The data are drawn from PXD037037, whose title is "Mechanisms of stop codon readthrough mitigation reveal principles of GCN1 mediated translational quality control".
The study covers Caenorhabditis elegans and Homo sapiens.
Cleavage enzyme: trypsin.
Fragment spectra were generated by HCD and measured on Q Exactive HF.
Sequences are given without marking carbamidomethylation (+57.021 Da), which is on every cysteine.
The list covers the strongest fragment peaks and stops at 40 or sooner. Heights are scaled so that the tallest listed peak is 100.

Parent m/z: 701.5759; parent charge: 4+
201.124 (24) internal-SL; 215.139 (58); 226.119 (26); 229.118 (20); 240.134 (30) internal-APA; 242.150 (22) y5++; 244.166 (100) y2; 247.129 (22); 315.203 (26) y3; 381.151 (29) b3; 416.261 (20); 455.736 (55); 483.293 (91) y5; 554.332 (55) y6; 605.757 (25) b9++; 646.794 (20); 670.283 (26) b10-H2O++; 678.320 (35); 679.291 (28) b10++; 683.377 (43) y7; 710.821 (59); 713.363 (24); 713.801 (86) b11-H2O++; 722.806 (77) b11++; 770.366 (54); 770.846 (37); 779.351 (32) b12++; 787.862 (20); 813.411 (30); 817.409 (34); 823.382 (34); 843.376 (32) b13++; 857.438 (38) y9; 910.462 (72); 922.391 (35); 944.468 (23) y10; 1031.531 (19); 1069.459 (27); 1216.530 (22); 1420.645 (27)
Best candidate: NEHYQQWHSFSLQSSSSSEAPAAPK - 99%
Calculated mass: 2802.2634 Da
Precursor error: +4.0 ppm
Intensity explained: 51%
Backbone bonds with an ion: 13 of 24
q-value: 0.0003
Precursor neutral mass: 2802.274 Da